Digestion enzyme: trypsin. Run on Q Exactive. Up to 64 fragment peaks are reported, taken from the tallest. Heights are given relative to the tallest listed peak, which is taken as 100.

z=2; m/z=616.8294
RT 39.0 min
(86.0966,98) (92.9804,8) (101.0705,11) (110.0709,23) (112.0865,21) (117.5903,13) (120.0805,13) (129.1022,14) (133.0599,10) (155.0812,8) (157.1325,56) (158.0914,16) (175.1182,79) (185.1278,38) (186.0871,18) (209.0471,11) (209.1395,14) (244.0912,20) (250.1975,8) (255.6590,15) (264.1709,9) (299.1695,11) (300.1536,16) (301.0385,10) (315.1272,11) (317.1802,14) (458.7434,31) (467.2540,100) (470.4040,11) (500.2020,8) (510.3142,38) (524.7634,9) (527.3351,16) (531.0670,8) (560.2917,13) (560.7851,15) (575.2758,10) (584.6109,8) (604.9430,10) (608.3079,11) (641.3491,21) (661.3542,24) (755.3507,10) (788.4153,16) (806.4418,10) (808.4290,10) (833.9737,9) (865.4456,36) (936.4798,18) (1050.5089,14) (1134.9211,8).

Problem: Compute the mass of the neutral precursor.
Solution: Applying (m/z − 1.00728) × 2 yields 1231.644 Da.

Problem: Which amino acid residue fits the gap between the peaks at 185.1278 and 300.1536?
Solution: Observed difference: 115.0258. Matching residue: aspartate (D). Residue mass: 115.0269.

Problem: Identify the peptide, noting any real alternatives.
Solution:
#1 LADQFMPVRR - secure, 99%

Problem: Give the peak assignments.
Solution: immonium L/I at 86.0966 | immonium Q at 101.0705 | immonium R-NH3 at 112.0865 | immonium F at 120.0805 | a2 at 157.1325 | y1-NH3 at 158.0914 | y1 at 175.1182 | b2 at 185.1278 | int. DQ at 244.0912 | b3 at 300.1536 | int. ADQ at 315.1272 | y7-NH3^2 at 458.7434 | y7^2 at 467.2540 | y4-NH3 at 510.3142 | y8^2 at 524.7634 | y4 at 527.3351 | y9^2 at 560.2917 | b5 at 575.2758 | precursor-NH3^2 at 608.3079 | y5-NH3 at 641.3491 | y6-NH3 at 788.4153

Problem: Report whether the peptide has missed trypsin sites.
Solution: 1, namely after R9.

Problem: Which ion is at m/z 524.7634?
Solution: Ion: y8^2. m/z: 524.7634. Corresponds to the last 8 residues (DQFMPVRR), charge 2+.